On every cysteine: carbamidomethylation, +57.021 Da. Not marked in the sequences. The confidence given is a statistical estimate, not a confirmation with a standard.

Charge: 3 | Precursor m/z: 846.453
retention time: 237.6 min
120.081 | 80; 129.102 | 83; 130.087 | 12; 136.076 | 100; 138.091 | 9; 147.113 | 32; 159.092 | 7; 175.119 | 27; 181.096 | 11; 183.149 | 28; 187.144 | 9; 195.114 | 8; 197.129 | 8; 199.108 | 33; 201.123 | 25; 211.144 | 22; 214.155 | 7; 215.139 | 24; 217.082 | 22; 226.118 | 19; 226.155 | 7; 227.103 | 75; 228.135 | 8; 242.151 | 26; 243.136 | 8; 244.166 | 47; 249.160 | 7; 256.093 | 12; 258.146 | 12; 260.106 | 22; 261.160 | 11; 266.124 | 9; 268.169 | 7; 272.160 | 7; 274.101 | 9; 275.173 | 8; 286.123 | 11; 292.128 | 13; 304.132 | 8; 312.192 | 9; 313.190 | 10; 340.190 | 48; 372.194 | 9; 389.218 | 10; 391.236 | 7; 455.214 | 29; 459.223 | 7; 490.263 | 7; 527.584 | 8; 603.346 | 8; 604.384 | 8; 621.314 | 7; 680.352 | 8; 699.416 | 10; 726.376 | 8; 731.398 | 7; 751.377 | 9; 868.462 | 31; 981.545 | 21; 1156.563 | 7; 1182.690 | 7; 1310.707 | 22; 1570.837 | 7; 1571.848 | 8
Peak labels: y1 = 147.113, y2 = 275.173, y2^2+ = 138.091, y3 = 389.218, y3^2+ = 195.114, y4 = 490.263, y5 = 603.346, y6 = 731.398, y7 = 868.462, y8 = 981.545, y11 = 1310.707, y13 = 1570.837, b2 = 211.144, b3 = 340.190, b7 = 726.376, y1-H2O = 129.102, y1-NH3 = 130.087, y2-NH3 = 258.146, y3-NH3 = 372.194, a2 = 183.149, a3 = 312.192, internal DSA-H2O = 256.093, internal SAL = 272.160, internal DSA = 274.101, internal PEID = 455.214, imm F = 120.081, y13 isotope = 1571.848
Interpretation: LPEIDSALQFISEIIHQLTNQK (prob. 99%)
Explained intensity: 46%
Cleavages seen: 13 of 21
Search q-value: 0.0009
Measured neutral mass: 2536.337 Da

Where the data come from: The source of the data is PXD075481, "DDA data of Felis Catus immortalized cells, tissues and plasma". The sample was obtained from Felis catus. Resource study building a PeptideAtlas of the domestic cat proteome from immortalized feline cell lines, several tissues and serum using DDA proteomics. Tissues come from a single healthy cat, acquired as technical replicate runs; the aim is identification coverage, not comparison between groups. Sample details: material: brain tissue; health: healthy. Proteins were digested with trypsin. Fragmentation was carried out by HCD, with Q Exactive HF as the instrument.